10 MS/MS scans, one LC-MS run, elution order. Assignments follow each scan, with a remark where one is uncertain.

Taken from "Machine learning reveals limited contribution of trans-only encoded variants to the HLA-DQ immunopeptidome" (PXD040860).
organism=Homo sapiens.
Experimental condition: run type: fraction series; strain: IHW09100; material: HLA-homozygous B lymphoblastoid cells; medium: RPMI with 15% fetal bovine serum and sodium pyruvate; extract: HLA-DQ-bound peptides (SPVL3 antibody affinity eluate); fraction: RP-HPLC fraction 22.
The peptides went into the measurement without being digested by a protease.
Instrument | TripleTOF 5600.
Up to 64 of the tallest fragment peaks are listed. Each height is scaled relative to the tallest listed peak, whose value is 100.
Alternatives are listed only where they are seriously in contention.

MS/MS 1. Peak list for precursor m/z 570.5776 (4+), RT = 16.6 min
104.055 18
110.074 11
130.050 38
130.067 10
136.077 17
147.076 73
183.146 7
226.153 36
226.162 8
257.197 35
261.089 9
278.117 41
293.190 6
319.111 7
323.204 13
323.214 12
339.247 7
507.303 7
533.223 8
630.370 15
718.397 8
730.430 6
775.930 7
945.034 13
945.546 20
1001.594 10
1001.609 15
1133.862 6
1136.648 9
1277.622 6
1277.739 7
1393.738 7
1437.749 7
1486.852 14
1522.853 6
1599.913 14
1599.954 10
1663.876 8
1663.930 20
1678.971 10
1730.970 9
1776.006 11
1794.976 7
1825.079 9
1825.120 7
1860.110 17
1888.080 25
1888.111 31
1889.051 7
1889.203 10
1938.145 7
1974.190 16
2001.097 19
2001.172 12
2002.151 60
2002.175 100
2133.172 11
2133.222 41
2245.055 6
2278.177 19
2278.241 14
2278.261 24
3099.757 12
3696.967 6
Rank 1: LPKPPKPVSKM[Oxidation]RMATPLLMQ, uncertain; LPKPPKPVSKMRM[Oxidation]ATPLLMQ, uncertain
The site of the modification is ambiguous.
Peak assignments (top candidate): imm(M) 104.055; y1-17 130.050; y1 147.076; a2 183.146; y2-17 261.089; y2 278.117; int(PKP) 323.204; b3 339.247; b17^3 630.370; b17^2 945.034; b17^2 13C 945.546; b18^2 1001.594; b15 1678.971; b16 1776.006; b17-64 1825.079; a18 1974.190; b18 2002.175; b19 2133.222

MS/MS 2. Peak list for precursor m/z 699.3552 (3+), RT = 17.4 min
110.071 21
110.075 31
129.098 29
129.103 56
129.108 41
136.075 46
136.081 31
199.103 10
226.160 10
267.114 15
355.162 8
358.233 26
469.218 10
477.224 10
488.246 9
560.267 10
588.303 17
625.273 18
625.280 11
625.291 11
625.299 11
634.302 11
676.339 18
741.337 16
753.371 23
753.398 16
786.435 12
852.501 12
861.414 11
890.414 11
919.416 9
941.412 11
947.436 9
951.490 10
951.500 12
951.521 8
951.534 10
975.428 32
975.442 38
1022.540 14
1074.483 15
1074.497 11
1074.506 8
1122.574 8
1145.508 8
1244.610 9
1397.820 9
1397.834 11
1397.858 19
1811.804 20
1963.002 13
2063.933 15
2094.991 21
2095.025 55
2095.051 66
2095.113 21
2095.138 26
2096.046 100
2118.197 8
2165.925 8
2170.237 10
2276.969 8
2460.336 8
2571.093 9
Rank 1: NPQTHYYAVAVVKKDTDF, probable
Peak assignments: imm(H) 110.071; imm(Y) 136.075; b5-18 560.267; y11-17^2 588.303; y5 625.280; b6 741.337; y6 753.371; a8 947.436; y8 951.521; b8 975.428; y9 1022.540; b9 1074.497; b10 1145.508; b11 1244.610; precursor 2096.046

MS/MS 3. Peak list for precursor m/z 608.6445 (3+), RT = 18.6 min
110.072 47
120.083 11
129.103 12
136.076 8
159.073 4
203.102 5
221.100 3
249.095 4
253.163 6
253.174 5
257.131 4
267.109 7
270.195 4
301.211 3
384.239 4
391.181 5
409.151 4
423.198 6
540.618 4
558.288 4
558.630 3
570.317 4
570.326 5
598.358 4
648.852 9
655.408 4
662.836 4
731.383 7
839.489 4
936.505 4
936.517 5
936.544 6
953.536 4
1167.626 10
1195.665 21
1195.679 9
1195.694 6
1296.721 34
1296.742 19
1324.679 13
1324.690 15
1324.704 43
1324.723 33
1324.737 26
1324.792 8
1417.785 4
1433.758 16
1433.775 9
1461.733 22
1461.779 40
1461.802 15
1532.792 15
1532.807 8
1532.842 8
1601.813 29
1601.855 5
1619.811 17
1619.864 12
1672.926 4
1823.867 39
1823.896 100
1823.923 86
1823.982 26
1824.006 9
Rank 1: IRNWIRNIEEHASAD, secure
Peak assignments: imm(H) 110.072; b2-17 253.163; b2 270.195; b3 384.239; b4 570.317; b9^2 598.358; b10^2 662.836; b11^2 731.383; b6 839.489; b7-17 936.517; b7 953.536; b9 1195.665; a10 1296.721; b10 1324.704; a11 1433.775; b11 1461.779; b12 1532.807; b13-18 1601.813; b13 1619.864; b14-18 1672.926; precursor 1823.923

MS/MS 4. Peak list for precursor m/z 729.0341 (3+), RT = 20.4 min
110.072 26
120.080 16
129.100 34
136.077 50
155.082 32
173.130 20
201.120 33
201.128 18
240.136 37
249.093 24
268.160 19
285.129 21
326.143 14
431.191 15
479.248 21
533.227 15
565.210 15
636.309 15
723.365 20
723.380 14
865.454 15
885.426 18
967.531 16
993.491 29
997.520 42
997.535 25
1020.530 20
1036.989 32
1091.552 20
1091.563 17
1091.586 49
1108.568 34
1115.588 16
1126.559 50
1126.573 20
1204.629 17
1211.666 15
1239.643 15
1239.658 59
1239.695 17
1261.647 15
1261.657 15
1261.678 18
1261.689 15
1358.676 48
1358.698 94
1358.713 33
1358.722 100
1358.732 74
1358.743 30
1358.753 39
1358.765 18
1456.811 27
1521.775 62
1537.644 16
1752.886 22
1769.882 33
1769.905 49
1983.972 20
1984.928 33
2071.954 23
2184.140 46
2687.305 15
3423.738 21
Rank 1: LSGGTTM[Oxidation]YPGIADRMQKEIT, probable
Peak assignments: imm(Y) 136.077; a2 173.130; b2 201.120; b3-18 240.136; precursor-17^3 723.365; y15^2 885.426; y8 1020.530; y9 1091.552; y10 1204.629; y11 1261.657; y12 1358.713; y13 1521.775; y15-17 1752.886; y15 1769.882; y18 1984.928; y19 2071.954

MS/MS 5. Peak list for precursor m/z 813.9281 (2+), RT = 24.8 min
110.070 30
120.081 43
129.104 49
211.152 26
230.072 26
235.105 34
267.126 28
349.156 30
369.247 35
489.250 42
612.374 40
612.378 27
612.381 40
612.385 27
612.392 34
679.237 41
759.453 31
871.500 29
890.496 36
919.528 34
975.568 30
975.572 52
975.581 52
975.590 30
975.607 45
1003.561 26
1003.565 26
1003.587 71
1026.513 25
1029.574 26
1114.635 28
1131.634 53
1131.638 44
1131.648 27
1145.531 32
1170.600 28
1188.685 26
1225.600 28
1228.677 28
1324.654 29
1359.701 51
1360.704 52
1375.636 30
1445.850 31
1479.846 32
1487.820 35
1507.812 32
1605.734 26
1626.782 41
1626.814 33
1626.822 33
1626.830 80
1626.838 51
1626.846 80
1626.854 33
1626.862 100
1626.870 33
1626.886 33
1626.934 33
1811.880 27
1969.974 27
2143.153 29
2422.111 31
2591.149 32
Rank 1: RVIKDFMIQGGDFT, secure
Peak assignments: imm(F) 120.081; y2 267.126; b3 369.247; b5 612.381; b6 759.453; b7 890.496; a8 975.581; b8 1003.565; b9-17 1114.635; b9 1131.634; b10-18 1170.600; b10 1188.685; b11-17 1228.677; b12 1360.704; b13 1507.812; precursor 1626.830

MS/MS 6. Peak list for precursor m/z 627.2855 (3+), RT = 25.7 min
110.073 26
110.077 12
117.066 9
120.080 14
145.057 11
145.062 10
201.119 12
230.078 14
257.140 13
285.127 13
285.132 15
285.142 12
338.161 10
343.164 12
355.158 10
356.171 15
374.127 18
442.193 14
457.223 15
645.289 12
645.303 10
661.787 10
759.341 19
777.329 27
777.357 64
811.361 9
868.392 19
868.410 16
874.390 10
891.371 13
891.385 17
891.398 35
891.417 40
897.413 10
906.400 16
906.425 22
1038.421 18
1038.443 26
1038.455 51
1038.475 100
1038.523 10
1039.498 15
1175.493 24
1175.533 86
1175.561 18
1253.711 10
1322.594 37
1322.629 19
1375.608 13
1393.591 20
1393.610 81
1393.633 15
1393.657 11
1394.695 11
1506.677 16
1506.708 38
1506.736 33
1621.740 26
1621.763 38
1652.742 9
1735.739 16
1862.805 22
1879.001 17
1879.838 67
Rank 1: SGNDIAFHFNPRFEDGG, secure
Peak assignments: imm(H) 110.073; a2 117.066; imm(F) 120.080; b2 145.062; y3-18 230.078; int(NDI) 343.164; int(AFH) 356.171; b4 374.127; int(PRFED) 645.303; y11^2 661.787; y7-18 759.341; y7 777.357; y14^2 811.361; y15^2 868.392; b15^2 874.390; y8 891.398; y9 1038.455; y10 1175.533; y11 1322.594; y12-18 1375.608; y12 1393.633; y13 1506.708; y14 1621.740; y15 1735.739; precursor 1879.838

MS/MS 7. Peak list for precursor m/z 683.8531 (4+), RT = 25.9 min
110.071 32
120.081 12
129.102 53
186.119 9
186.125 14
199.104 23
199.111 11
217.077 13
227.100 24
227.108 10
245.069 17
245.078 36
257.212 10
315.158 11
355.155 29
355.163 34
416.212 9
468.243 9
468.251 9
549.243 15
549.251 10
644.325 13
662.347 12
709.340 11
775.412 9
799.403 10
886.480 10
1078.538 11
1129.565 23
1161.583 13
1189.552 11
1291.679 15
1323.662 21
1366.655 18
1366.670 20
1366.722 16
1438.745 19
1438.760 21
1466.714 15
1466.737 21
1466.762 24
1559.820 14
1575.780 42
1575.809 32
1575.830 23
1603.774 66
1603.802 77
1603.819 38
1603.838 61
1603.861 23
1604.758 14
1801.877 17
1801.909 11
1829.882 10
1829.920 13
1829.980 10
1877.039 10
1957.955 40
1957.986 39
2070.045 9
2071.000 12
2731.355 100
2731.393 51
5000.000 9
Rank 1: DEVRTGTYRQLFHPEQLITGKED, probable
Peak assignments: imm(H) 110.071; imm(F) 120.081; a2 217.077; b2 245.078; int(PEQ) 355.163; int(TGKE) 416.212; int(PEQL) 468.243; y5 549.251; y6-18 644.325; y6 662.347; y7 775.412; y8-17 886.480; b9 1078.538; y10 1129.565; b10-17 1189.552; b22-17^2 1291.679; precursor^2 1366.670; a12 1438.745; b12 1466.737; a13 1575.809; b13 1603.802; a15 1801.909; b15 1829.882; b16 1957.955; b17 2071.000

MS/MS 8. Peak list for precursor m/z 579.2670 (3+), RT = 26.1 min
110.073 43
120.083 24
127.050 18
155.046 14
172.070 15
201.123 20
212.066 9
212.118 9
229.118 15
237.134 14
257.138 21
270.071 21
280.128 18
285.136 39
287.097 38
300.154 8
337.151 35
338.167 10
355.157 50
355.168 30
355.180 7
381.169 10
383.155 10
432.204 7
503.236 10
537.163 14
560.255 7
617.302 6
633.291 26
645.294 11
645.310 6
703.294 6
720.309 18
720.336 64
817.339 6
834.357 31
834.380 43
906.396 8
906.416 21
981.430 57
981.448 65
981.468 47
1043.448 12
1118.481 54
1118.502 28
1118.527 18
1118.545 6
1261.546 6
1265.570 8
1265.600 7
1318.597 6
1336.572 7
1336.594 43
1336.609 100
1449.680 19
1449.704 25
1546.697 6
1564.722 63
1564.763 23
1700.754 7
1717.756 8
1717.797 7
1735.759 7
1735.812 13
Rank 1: GNDIAFHFNPRFEDG, secure
Peak assignments: imm(H) 110.073; imm(F) 120.083; b2-17 155.046; b2 172.070; int(DI-28) 201.123; int(DI) 229.118; int(FH-28) 257.138; b3-17 270.071; int(FH) 285.136; b3 287.097; int(DIA) 300.154; b4-17 383.155; int(FHF) 432.204; int(AFHF) 503.236; y14^3 560.255; y10^2 633.291; int(PRFED) 645.294; y6-17 703.294; y6 720.336; y7-17 817.339; y7 834.380; y8 981.448; y9 1118.502; y10 1265.570; y11-18 1318.597; y11 1336.609; y12 1449.680; y13-18 1546.697; y13 1564.722

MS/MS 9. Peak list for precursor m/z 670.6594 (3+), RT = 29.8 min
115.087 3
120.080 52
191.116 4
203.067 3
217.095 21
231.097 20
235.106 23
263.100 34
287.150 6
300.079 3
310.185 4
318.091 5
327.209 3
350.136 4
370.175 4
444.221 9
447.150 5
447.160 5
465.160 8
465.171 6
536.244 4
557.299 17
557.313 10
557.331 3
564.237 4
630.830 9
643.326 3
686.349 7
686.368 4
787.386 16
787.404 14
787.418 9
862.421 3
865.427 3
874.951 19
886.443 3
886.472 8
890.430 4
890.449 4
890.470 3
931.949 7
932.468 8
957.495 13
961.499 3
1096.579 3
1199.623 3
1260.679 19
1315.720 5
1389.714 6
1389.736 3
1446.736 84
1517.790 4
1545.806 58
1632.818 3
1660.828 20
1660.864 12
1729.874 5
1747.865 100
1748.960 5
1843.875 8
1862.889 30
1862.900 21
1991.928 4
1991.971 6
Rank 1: FDSDVGEFRAVTELGRPD, secure
Peak assignments: imm(F) 120.080; int(DS) 203.067; y2 231.097; a2 235.106; b2 263.100; int(DSD-18) 300.079; int(DSD) 318.091; int(RAV) 327.209; b3 350.136; y3-17 370.175; y4 444.221; b4-18 447.150; b4 465.160; a5 536.244; y5 557.299; b5 564.237; y11^2 630.830; y6 686.349; y7 787.386; y16-18^2 865.427; y8 886.472; b16^2 890.430; y17^2 931.949; y9 957.495; y10-17 1096.579; y11 1260.679; y12 1389.714; y13 1446.736; y14 1545.806; y15 1660.828; y16-18 1729.874; y16 1747.865; y17 1862.889

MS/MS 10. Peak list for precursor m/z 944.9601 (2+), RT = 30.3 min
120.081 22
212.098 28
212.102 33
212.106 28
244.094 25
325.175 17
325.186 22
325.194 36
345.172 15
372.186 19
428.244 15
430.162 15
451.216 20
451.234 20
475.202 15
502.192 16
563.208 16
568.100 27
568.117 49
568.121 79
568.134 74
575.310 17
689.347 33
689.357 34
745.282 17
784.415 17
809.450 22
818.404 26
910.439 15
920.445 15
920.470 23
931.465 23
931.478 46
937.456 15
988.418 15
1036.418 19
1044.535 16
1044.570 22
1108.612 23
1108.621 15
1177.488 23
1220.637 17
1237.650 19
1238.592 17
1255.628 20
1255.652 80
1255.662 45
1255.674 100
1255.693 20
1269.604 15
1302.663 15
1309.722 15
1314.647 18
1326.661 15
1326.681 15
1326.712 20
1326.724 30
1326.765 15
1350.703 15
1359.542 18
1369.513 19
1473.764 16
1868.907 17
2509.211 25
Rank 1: GDEGGFAPNILENKEGLE, probable
Peak assignments: imm(F) 120.081; int(EGG) 244.094; int(PNI) 325.186; int(ENK) 372.186; b6 563.208; y5 575.310; y6 689.347; y7 818.404; y8 931.478; y9 1044.570; y11-18 1237.650; y11-17 1238.592; y11 1255.652; b13 1314.647; y12 1326.681; y13 1473.764